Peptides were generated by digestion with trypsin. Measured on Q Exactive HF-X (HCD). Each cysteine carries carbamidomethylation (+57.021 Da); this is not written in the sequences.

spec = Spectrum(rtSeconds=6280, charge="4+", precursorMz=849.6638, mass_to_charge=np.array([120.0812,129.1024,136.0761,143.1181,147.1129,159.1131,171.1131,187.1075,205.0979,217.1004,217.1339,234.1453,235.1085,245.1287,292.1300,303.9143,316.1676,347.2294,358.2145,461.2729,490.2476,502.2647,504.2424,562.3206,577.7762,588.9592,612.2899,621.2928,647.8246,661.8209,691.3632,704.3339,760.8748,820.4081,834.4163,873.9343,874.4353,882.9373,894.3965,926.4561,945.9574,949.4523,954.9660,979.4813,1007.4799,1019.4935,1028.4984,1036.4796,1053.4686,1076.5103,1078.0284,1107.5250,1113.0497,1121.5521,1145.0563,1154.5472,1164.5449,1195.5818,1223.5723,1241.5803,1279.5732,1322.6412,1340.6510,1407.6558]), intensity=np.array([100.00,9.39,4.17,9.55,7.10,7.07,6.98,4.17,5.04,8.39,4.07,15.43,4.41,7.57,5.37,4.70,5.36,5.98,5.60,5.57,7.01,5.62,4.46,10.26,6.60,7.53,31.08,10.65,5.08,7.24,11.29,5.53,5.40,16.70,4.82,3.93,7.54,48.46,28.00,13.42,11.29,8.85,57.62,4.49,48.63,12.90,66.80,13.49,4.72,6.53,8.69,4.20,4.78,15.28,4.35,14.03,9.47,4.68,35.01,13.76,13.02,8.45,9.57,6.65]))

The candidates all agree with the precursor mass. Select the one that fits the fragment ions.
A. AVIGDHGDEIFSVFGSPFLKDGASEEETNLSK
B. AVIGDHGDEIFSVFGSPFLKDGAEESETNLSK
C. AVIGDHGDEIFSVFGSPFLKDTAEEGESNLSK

AVIGDHGDEIFSVFGSPFLKDGASEEETNLSK, labeled A. Matched b and y ions: 33 for A, 31 for B and 26 for C.

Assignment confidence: 99%
Labelled peaks:
120.0812: imm(F)
129.1024: y1-H2O
143.1181: a2
147.1129: y1
159.1131: int. SV-CO
171.1131: b2
187.1075: int. SV
205.0979: int. FG
217.1339: int. PF-CO
234.1453: y2
235.1085: int. FS
245.1287: int. PF
292.1300: int. FGS
347.2294: y3
358.2145: int. PFL
461.2729: y4
504.2424: b10++
562.3206: y5
577.7762: b11++
588.9592: y16+++
612.2899: b12-H2O++
621.2928: b12++
661.8209: b13-H2O++
691.3632: y6
704.3339: y13++
760.8748: y14++
820.4081: y7
834.4163: y15++
873.9343: y16-H2O++
874.4353: y16-NH3++
882.9373: y16++
894.3965: b9
926.4561: y17++
945.9574: y18-H2O++
949.4523: y8
954.9660: y18++
979.4813: a10
1007.4799: b10
1019.4935: y19-H2O++
1028.4984: y19++
1036.4796: y9
1078.0284: y20++
1107.5250: y10
1121.5521: y21++
1145.0563: b22++
1154.5472: b11
1164.5449: y11
1223.5723: b12-H2O
1241.5803: b12
1279.5732: y12
1322.6412: b13-H2O
1340.6510: b13
1407.6558: y13